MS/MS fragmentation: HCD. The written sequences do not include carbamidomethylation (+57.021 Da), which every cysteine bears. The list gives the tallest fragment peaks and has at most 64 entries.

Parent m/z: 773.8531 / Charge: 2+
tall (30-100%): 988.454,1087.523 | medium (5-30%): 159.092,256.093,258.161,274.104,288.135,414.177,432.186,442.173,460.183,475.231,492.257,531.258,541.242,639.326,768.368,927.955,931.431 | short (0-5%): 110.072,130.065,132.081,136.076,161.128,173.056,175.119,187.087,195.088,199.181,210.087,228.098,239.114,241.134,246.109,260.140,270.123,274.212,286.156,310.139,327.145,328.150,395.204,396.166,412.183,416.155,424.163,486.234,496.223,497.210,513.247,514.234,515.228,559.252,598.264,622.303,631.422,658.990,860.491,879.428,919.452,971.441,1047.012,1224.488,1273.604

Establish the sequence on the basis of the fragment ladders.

Precursor record: m/z 773.8531 | charge 2+ | neutral mass 1545.692 Da.

Beginning at water plus a proton (19.018), read the y ions from the C-terminus:
y1 175.119: +156.101 = R
y3 395.204: +220.085 = perhaps G + Y (order unknown)
y4 492.257: +97.053 = P
y5 639.326: +147.069 = F
y6 768.368: +129.042 = E
y7 931.431: +163.063 = Y
y8 988.454: +57.023 = G
y9 1087.523: +99.069 = V
y10 1273.604: +186.081 = W
Last y -> MH+ (whole peptide): 273.09 = perhaps C(+57.02) + L/I, or S + W (order unknown)

b ladder as read from the N-terminus, with a proton (1.007) as the base:
b2 173.056: +172.049 = perhaps D + G (order unknown)
b3 274.104: +101.048 = T
b4 460.183: +186.079 = W
b5 559.252: +99.069 = V

Result: <gap 172.049>TWVGYEFP<gap 220.085>R, incomplete where a mass is shown.

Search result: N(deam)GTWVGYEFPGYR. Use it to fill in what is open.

The gap of 172.049 is N(deam)G, calculated 172.048.
The gap of 220.085 is GY, calculated 220.085.
Total: 1545.689 Da calculated, 1545.692 Da from the precursor.

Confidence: confident, 99%
Peaks accounted for:
Y immonium 136.076
W immonium 159.092
b2 173.056
y1 175.119
a3 246.109
b3-H2O 256.093
int. WV-CO 258.161
int. TW-CO 260.140
int. TW-H2O 270.123
b3 274.104
int. WV 286.156
int. TW 288.135
y3 395.204
a4 432.186
b4-H2O 442.173
b4 460.183
y4-NH3 475.231
y4 492.257
a5 531.258
b5-H2O 541.242
b5 559.252
b6-H2O 598.264
y5-NH3 622.303
y5 639.326
y6 768.368
y7 931.431
y8 988.454
y9 1087.523
y10 1273.604